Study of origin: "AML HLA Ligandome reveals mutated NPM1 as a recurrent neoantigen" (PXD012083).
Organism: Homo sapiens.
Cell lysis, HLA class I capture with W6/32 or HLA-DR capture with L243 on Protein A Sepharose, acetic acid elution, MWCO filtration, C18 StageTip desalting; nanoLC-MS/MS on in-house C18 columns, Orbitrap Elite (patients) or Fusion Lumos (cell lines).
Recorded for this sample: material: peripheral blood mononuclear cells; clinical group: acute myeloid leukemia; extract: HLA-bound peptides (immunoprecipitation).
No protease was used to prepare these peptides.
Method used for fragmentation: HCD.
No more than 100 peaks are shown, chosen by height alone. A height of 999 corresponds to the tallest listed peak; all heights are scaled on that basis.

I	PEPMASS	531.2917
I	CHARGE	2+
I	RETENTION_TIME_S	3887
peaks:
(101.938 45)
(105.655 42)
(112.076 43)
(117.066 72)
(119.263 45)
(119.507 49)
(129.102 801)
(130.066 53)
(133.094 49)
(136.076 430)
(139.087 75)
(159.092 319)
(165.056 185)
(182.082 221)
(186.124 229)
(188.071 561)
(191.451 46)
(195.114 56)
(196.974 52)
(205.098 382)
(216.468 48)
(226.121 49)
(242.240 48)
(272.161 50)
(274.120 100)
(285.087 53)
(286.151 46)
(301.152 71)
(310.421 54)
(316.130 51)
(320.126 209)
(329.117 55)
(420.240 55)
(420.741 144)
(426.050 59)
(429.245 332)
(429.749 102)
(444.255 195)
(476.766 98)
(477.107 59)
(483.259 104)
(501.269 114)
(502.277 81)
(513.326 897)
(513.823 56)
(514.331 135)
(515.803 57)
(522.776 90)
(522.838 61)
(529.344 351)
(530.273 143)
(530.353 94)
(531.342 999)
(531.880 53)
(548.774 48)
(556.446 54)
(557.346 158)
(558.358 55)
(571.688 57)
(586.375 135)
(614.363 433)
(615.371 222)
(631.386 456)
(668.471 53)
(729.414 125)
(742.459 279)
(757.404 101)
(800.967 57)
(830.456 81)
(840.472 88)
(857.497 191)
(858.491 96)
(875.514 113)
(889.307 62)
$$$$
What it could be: {"RVTSLGKDW": 0.99}
Mods: none | Formula: C47H76N14O14 | Calculated monoisotopic mass: 1060.5665 Da | Precursor error: +2.2 ppm | Observed mass: 1060.569 Da
Ions assigned: [(159.092, "immonium W"), (205.098, "y1"), (301.152, "y5-NH3²⁺"), (320.126, "y2"), (420.240, "b8-H2O²⁺"), (420.741, "b8-NH3²⁺"), (429.245, "b8²⁺"), (429.749, "b8²⁺ isotope"), (444.255, "b4"), (522.776, "precursor-NH3²⁺"), (529.344, "a5"), (557.346, "b5"), (614.363, "b6"), (615.371, "b6 isotope"), (742.459, "b7"), (840.472, "b8-NH3"), (857.497, "b8")]